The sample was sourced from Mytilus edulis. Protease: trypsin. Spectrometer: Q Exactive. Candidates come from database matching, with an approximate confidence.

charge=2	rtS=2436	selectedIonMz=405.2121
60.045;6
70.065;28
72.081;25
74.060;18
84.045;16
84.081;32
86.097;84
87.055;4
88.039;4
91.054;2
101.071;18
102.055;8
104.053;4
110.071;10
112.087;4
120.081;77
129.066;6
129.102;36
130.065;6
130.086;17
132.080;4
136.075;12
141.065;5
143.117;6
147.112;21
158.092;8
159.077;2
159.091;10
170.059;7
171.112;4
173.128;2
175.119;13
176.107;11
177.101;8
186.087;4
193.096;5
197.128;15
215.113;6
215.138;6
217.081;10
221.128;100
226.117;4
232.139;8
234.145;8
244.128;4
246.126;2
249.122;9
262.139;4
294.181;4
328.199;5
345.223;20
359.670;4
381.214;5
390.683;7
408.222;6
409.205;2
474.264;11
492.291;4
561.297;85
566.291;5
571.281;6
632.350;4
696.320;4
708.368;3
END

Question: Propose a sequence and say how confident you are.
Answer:
1. TFSEIGR (confident)

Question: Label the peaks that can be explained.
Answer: Imm-S 60.045; a1 74.060; Imm-E-H2O 84.045; Imm-L/I 86.097; Imm-E 102.055; Imm-R-NH3 112.087; Imm-F 120.081; internal IG-CO 143.117; y1-NH3 158.092; internal IG 171.112; y1 175.119; y2-NH3 215.113; internal SE 217.081; a2 221.128; y2 232.139; b2 249.122; y3-NH3 328.199; y3 345.223; y4 474.264; y5 561.297; y6 708.368